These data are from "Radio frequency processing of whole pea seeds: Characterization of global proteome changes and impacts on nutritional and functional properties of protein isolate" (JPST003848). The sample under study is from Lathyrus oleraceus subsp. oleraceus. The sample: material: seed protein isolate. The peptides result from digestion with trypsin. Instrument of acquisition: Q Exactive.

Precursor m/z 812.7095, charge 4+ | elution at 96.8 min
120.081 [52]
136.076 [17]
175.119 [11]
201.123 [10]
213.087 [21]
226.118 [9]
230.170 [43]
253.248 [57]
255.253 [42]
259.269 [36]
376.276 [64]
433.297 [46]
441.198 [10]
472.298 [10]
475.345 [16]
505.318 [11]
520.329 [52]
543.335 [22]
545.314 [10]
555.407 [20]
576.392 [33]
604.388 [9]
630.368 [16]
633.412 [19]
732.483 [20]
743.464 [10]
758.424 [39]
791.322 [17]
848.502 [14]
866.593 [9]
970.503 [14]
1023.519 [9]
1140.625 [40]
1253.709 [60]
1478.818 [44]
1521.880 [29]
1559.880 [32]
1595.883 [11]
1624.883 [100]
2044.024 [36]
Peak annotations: [(376.276, "y1"), (1253.709, "b8"), (120.081, "immonium F"), (520.329, "y3"), (433.297, "y2"), (1478.818, "b10"), (230.170, "tag ion"), (1140.625, "b7"), (2044.024, "b15"), (732.483, "y5"), (633.412, "y4"), (136.076, "immonium Y"), (545.314, "b2"), (201.123, "int LS"), (226.118, "int PQ")]
Peptide call: (tmt)-SK(succ)PHTLFLPQYTDADFILVVLSGK(tmt) (20%) / (tmt)-SK(succ)PHTIFLPQYTDADFILVVLSGK(tmt) (20%)
Leucine and isoleucine cannot be told apart here.
Observed mass: 3246.809 Da